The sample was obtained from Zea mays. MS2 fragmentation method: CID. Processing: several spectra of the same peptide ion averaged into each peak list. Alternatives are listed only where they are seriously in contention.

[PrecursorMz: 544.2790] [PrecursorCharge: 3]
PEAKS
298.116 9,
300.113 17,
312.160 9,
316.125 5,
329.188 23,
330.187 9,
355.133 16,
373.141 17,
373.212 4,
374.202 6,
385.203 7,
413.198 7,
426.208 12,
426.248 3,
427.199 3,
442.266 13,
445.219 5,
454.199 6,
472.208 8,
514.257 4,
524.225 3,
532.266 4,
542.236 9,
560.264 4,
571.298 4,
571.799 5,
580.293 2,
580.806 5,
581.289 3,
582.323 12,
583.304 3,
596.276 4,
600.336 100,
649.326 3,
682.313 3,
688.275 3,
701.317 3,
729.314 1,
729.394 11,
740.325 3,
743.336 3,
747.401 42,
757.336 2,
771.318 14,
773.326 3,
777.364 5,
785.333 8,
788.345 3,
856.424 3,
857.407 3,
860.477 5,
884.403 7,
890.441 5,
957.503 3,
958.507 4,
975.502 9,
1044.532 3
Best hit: EWGVPSDLFGTLPGR
Match confidence: secure
Mods: none | Explained intensity: 77% | Bond coverage: 9 of 14
Annotated peaks: 298.12: b2-H2O, 300.11: internal PSD, 312.16: y3-NH3, 316.13: b2, 329.19: y3, 330.19: y3 iso1, 355.13: b3-H2O, 373.14: b3, 374.20: y7^2, 413.20: internal PSDL, 442.27: y4, 454.20: b4-H2O, 472.21: b4, 560.26: internal PSDLF, 571.30: y11-H2O^2, 571.80: y11-H2O^2 iso1, 580.29: y11^2, 582.32: y6-H2O, 583.30: y6-NH3, 600.34: y6, 649.33: y13-H2O^2, 729.39: y7-H2O, 747.40: y7, 771.32: b7, 860.48: y8, 884.40: b8, 957.50: y9-H2O, 958.51: y9-H2O iso1, 975.50: y9, 1044.53: y10-H2O